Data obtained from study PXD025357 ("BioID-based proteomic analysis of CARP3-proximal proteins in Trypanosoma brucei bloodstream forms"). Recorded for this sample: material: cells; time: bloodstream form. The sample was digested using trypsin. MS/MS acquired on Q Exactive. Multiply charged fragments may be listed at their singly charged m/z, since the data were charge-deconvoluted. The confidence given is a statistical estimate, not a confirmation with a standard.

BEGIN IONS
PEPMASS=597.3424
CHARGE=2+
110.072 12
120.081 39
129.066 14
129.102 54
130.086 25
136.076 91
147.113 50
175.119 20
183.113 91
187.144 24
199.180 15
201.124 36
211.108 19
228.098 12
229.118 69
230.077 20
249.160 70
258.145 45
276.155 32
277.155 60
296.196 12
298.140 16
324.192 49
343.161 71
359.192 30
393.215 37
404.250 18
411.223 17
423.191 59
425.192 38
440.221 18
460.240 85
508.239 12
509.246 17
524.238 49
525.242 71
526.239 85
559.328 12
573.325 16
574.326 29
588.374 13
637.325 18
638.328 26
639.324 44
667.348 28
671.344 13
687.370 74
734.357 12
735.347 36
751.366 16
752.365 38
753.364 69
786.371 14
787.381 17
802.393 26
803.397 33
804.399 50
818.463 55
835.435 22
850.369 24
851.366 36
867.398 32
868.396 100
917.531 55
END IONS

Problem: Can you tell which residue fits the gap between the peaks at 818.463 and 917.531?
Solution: They sit 99.068 apart, and that matches valine (V) (residue mass 99.068).

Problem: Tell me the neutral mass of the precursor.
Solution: The value is 1192.670 Da, the product of (m/z − 1.00728) and 2.

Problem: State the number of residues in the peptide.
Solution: Peptide length = 11 residues.

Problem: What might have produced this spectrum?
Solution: LYVTEAISGIK, probability 0.99

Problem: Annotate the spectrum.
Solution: 136.076 immonium Y; 249.160 a2; 277.155 b2; 818.463 y8; 917.531 y9; 129.102 y1-H2O; 147.113 y1; 130.086 y1-NH3; 404.250 y4; 588.374 y6

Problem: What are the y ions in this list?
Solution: y1, y4, y6, y8 and y9.

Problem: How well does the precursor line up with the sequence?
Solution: Theoretical m/z = 597.3424, thus error = -0.1 ppm.